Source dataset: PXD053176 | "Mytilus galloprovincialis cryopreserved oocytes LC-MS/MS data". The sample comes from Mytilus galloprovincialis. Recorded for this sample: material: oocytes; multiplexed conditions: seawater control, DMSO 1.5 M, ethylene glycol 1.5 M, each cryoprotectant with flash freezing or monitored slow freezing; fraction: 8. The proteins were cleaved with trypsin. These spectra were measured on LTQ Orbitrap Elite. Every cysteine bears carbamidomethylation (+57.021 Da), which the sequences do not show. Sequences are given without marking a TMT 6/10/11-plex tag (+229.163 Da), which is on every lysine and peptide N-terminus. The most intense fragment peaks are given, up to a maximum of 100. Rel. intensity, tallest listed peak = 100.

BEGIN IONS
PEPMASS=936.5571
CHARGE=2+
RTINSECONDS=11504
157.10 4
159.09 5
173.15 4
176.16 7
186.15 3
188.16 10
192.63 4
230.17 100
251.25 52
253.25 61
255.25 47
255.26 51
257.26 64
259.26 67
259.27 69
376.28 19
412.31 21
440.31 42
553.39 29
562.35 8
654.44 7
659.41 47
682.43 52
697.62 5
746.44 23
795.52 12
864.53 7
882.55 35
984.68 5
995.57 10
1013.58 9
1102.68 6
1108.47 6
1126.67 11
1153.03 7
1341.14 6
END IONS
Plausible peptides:
  PLLEISMISPWK (99%)
Chemical formula: C83[13C]8H148N16[15N]2O21S; Theoretical neutral mass: 1871.0996 Da; Error: +0.0 ppm; Measured neutral mass: 1871.100 Da; Peptide ends: one end was not made by the enzyme; Order not shown by the fragments: P1-L2
Fragment assignments: immonium W (159.09), tag ion (230.17), y1 (376.28), a2 (412.31), b2 (440.31), b3 (553.39), y2 (562.35), a4 (654.44), y3 (659.41), b4 (682.43), y4 (746.44), b5 (795.52), b6-H2O (864.53), b6 (882.55), b7-H2O (995.57), b7 (1013.58), b8 (1126.67)